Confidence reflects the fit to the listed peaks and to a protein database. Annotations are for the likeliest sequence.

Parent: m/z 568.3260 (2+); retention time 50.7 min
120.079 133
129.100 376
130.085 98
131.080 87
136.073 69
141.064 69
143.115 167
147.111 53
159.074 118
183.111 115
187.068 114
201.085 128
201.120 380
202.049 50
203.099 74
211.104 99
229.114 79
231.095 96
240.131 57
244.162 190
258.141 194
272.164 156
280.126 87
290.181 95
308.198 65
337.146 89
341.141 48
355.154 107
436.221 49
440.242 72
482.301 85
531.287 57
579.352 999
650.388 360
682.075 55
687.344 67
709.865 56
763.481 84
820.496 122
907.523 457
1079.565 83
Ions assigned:
- y5, 579.352
- y9, 907.523
- a2, 201.120
- y6, 650.388
- SGL internal, 258.141
- y2, 272.164
- y8, 820.496
- b4-H2O, 355.154
- b2-H2O, 211.104
- y5++, 290.181
- y4, 482.301
- y7, 763.481
- b2, 229.114
- SGL-H2O internal, 240.131
Peptide: EVSGLAPPIPR, confident
Mods: none | Formula: C51H86N14O15 | Backbone bonds with an ion: 7 of 10

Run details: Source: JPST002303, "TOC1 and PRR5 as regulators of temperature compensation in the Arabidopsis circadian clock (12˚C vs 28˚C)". Material from Arabidopsis thaliana was analysed. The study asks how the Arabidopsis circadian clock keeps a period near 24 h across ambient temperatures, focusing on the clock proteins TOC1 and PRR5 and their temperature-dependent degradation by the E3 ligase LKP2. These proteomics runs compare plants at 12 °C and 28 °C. Cleavage enzyme: trypsin. Instrument: Orbitrap Exploris 480, HCD.